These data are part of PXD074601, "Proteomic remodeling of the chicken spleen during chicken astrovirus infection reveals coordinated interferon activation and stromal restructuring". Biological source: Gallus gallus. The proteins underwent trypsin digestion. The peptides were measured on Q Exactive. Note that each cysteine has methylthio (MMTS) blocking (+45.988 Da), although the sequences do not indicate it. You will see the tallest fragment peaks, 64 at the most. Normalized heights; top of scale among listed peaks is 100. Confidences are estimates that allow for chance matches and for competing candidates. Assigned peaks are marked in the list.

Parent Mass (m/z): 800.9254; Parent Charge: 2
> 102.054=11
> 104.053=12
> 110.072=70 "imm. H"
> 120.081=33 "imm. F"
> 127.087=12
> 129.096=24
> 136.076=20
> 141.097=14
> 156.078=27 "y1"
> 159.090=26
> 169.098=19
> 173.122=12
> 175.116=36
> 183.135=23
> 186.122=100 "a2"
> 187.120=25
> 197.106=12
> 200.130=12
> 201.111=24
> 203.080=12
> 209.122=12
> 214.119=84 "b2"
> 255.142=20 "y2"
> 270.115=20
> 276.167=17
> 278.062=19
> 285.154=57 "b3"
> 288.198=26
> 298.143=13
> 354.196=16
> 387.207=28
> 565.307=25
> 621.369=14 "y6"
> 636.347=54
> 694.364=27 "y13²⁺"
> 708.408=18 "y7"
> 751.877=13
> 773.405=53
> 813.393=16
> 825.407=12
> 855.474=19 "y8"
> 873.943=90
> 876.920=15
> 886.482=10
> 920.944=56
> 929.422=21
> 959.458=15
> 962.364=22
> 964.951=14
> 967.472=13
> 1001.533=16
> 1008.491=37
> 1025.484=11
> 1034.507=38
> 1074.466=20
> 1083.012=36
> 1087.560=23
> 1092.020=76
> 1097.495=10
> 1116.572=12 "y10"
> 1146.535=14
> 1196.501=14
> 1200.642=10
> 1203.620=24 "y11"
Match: VNALSNFFSGPIVVH
Certainty: 99%
Modified residues: none
Formula: C75H113N19O20
Calculated mass: 1599.8409 Da
Precursor mass error: -2.9 ppm
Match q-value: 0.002
Precursor neutral mass: 1599.836 Da
Termini: one end was not made by the enzyme